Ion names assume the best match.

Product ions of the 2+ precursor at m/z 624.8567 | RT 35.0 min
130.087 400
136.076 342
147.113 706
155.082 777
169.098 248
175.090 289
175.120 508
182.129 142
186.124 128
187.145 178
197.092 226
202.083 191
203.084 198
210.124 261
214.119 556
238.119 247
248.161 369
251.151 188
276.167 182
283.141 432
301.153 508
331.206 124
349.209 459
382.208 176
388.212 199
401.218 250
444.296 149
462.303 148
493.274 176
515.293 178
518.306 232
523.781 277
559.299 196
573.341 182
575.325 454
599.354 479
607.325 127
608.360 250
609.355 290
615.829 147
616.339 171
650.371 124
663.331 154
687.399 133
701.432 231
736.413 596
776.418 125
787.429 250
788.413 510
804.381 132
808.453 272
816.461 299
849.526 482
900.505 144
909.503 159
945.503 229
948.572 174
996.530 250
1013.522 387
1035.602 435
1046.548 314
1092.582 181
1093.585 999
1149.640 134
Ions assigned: 147.113: y1, 248.161: y2, 349.209: y3, 599.354: y5, 736.413: y6, 948.572: y8, 1035.602: y9, 518.306: y9++, 1149.640: y10, 575.325: y10++, 214.119: b2, 301.153: b3, 650.371: b6, 787.429: b7, 900.505: b8, 130.087: y1-NH3, 197.092: b2-NH3, 283.141: b3-H2O, 382.208: b4-H2O, 186.124: a2, 616.339: precursor-NH3++, 388.212: int. LHH
Likeliest peptide: VNSVLHHITTK, firm, 99%
Monoisotopic mass: 1247.6986 Da; Mass error: +0.2 ppm; Matched intensity: 40%; Cleavages seen: 9 of 10; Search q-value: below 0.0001; Residues the ladder does not order: V4-L5
Likely interfering peptide: MATEDKEIVGR, 2+, precursor 624.82. Ions: 175.120: y1, 203.084: b2, 444.296: y4, 573.341: y5, 701.432: y6, 816.461: y7, 945.503: y8, 1046.548: y9

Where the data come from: Organism(s): Bombyx mori. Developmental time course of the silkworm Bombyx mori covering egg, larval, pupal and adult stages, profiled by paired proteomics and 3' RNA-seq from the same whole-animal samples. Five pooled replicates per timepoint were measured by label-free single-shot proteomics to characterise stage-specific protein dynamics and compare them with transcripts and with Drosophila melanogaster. Experimental condition: material: whole animal; time: pupa, day 3 post-pupation; stage: pupa. The digestion used trypsin. Spectra were acquired by HCD fragmentation; the instrument was Orbitrap Exploris 480.